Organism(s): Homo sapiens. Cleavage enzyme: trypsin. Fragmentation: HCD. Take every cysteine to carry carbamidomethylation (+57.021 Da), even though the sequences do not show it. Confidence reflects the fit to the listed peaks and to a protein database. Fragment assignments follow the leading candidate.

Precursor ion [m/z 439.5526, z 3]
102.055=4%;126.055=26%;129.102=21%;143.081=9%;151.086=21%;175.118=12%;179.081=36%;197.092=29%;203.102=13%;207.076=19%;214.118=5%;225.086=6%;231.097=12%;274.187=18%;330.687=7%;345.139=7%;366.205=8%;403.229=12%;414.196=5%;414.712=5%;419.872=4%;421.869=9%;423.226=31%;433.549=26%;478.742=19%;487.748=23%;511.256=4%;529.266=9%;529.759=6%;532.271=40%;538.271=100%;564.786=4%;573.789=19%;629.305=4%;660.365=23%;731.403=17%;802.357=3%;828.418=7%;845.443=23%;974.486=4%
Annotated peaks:
imm. E	102.06
a1	143.08
y1	175.12
internal TE-CO	203.10
a2	214.12
b2-NH3	225.09
internal TE	231.10
y2	274.19
y5++	330.69
internal TEN	345.14
y6++	366.21
y3	403.23
y7-NH3++	414.71
y7++	423.23
precursor-H2O+++	433.55
y8-H2O++	478.74
y8++	487.75
y9-H2O++	529.27
y9-NH3++	529.76
y4	532.27
y9++	538.27
y10-H2O++	564.79
y10++	573.79
y5	660.37
y6	731.40
y7-NH3	828.42
y7	845.44
y8	974.49
Suggested sequence: (+42.01)-QATENAKEEVR [99%]
Chemical formula: C53H89N17O22; Precursor error: -0.6 ppm; Share of listed intensity explained: 72%; Backbone bonds with an ion: 10 of 10; Organism: Homo sapiens; Order not shown by the fragments: none